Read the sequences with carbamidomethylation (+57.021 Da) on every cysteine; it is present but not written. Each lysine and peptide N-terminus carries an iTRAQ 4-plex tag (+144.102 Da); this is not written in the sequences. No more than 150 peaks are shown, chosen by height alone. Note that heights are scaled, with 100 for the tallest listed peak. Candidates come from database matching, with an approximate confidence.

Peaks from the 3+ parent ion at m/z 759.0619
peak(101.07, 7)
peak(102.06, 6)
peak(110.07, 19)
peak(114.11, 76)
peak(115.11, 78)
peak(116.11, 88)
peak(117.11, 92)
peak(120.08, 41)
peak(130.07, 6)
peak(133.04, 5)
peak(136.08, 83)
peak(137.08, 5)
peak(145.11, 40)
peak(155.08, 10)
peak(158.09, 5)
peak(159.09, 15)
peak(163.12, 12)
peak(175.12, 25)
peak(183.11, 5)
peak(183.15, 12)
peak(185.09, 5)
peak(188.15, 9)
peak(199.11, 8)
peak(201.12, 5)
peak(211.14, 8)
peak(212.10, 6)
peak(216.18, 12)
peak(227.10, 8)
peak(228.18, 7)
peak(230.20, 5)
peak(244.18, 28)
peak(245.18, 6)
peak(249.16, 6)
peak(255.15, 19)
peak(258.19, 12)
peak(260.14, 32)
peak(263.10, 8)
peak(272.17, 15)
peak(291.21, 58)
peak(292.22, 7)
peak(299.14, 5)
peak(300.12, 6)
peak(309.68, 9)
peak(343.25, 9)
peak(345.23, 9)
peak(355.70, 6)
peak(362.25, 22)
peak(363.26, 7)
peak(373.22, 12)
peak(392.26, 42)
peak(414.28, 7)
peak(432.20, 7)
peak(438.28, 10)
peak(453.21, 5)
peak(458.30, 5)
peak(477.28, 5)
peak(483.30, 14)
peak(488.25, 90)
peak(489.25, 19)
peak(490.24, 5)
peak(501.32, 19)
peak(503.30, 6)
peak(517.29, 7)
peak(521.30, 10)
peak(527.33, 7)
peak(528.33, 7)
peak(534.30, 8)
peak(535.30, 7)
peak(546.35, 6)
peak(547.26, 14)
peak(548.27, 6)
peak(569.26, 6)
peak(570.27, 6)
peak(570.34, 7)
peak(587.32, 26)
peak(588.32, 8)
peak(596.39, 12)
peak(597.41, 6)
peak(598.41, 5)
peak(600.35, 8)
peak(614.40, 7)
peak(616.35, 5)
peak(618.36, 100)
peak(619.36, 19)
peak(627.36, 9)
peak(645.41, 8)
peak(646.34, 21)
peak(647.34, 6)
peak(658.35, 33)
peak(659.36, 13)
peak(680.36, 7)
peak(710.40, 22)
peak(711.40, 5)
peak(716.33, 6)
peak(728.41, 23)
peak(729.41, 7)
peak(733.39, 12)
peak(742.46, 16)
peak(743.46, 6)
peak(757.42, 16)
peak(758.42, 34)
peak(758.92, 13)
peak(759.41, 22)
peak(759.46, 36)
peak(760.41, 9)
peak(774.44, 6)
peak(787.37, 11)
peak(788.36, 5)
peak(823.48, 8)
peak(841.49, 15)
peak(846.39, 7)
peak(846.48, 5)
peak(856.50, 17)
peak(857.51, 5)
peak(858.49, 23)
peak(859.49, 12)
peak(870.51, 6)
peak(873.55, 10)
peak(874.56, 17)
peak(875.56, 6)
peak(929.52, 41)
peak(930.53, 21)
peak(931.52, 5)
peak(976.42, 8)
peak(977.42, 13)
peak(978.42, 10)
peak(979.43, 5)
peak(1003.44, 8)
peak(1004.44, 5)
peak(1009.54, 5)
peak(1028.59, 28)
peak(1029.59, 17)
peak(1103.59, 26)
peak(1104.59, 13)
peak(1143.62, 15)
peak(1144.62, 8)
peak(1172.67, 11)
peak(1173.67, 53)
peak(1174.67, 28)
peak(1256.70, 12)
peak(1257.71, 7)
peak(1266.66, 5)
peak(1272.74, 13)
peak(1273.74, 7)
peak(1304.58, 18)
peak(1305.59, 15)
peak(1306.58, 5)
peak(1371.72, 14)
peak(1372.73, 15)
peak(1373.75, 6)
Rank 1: LPSQGTIFDYYIDPETK (very high)
Modified residues: only the fixed ones
Monoisotopic mass: 2274.1664 Da
Mass error: -1.1 ppm
Bond coverage: 13 of 16
Protein's organism: Mus musculus
Measured neutral mass: 2274.164 Da
Order taken from the database: P2-Q4, F8-D9
Marked peaks: y4 at 618.36; tag reporter at 117.11; tag reporter at 116.11; Y immonium at 136.08; tag reporter at 115.11; tag reporter at 114.11; y1 at 291.21; y2 at 392.26; F immonium at 120.08; tag ion at 145.11; b9 at 1103.59; b6 at 728.41; b6-H2O at 710.40; y4 isotope at 619.36; b7 at 841.49; b9 isotope at 1104.59; y5 at 733.39; b1 at 258.19; y3 at 521.30; b5 at 627.36; y4 2+ at 309.68; y4-H2O at 600.35; b7-H2O at 823.48; b4 at 570.34; y1 isotope at 292.22; Q immonium at 101.07; a3 at 414.28; b6 isotope at 729.41; y3-H2O at 503.30; E immonium at 102.06; y6 at 846.48; b10 at 1266.66; Y immonium isotope at 137.08; a1 at 230.20; b6-H2O isotope at 711.40

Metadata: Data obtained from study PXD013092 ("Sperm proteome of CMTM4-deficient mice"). The sample was prepared from Mus musculus. Conditions of this sample: material: sperm; itraq mix: Cmtm4 knockout and wild type. Digestion was done with trypsin. What were the spectra measured on? Q Exactive.